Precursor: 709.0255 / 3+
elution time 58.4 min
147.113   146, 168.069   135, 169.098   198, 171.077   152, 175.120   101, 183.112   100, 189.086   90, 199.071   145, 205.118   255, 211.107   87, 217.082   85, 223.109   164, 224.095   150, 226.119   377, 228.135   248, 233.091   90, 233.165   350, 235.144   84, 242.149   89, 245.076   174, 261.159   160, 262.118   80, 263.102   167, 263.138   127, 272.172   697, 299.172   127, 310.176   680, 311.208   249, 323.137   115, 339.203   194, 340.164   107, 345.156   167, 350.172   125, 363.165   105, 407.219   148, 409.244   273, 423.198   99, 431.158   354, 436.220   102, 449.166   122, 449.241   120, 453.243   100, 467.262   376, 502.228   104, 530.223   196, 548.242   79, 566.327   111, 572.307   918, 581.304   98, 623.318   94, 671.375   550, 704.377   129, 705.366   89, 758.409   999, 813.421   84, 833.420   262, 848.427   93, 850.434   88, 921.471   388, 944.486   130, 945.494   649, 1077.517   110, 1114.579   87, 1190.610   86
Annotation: 205.118 (y2 +VS), 671.375 (y7), 261.159 (b2 +FI), 623.318 (b5 +FNT), 850.434 (b8 +VGA), 704.377 (b6-H2O), 705.366 (b6-NH3), 833.420 (b8-NH3), 233.165 (a2)
Rank 1: FIFNTVGAFDEVNPAGIQVS
How sure: 85%
Modified residues: none
Calculated monoisotopic mass: 2124.0528 Da
Precursor error: +0.9 ppm
Taxon: Mus musculus
Residues the ladder does not order: F1-I2, F3-T5, V6-A8, F9-N13, P14-Q18, V19-S20

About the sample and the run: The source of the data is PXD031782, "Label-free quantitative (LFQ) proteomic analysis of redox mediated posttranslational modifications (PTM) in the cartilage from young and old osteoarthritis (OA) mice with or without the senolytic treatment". The analysed material came from Mus musculus. Proteins were digested with trypsin. The spectra were recorded on Q Exactive HF.